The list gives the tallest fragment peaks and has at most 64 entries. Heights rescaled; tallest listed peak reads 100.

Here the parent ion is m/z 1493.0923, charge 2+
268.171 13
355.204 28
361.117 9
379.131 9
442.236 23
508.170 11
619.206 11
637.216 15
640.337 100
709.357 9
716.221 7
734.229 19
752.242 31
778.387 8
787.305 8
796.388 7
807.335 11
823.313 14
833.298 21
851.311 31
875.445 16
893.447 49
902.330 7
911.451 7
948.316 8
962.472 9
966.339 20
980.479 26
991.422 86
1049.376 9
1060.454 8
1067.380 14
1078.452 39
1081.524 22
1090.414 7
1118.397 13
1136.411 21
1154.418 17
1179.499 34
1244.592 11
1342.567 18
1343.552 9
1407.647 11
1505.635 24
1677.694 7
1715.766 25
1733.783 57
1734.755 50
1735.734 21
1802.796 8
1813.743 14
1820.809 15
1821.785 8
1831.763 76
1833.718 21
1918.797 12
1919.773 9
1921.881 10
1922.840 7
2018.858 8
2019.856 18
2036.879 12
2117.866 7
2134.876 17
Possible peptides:
1. SGSM[+15.9949]EEDVDTSPGGDYYTSPSS[+79.9663]PTSSSR[+6.0201] (0.98)
Elemental formula: C110[13C]6H176N31O57PS; Error: +7.2 ppm; Cleavages seen: 19 of 27; Neutral mass: 2984.170 Da; Order not fixed by the main ion series: S1-M4, P12-G13, G14-D15, P20-S21, P23-T24, S27-R28
Peak assignments: 268.171: y(2) | 355.204: y(3) | 361.117: b(4)-H2O | 379.131: b(4) | 442.236: y(4) | 508.170: b(5) | 619.206: b(6)-H2O | 637.216: b(6) | 640.337: y(6) | 709.357: y(7)-H3PO4 | 734.229: b(7)-H2O | 752.242: b(7) | 796.388: y(8)-H3PO4 | 807.335: y(7) | 823.313: a(8) | 833.298: b(8)-H2O | 851.311: b(8) | 893.447: y(9)-H3PO4 | 966.339: b(9) | 980.479: y(10)-H3PO4 | 991.422: y(9) | 1049.376: b(10)-H2O | 1060.454: y(10)-H2O | 1067.380: b(10) | 1078.452: y(10) | 1081.524: y(11)-H3PO4 | 1090.414: b(11)-CH4SO | 1136.411: b(11)-H2O | 1154.418: b(11) | 1179.499: y(11) | 1244.592: y(12)-H3PO4 | 1342.567: y(12) | 1407.647: y(13)-H3PO4 | 1505.635: y(13) | 1677.694: y(15) | 1733.783: y(17)-H3PO4 | 1813.743: y(17)-H2O | 1820.809: y(18)-H3PO4 | 1831.763: y(17) | 1918.797: y(18) | 2036.879: y(20)-H3PO4 | 2134.876: y(20)

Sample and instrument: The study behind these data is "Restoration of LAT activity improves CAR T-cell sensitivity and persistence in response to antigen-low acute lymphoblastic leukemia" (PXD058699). Organism(s): Homo sapiens. The sample: strain: Jurkat (CD22BBz CAR clone) co-incubated with NALM6; material: cells; time: 15 min co-incubation; extract: phosphopeptides (TiO2 and Fe-NTA enrichment); fraction: high pH fraction 11. Cleaved with trypsin. The instrument was Q Exactive HF-X, and the fragmentation method was HCD.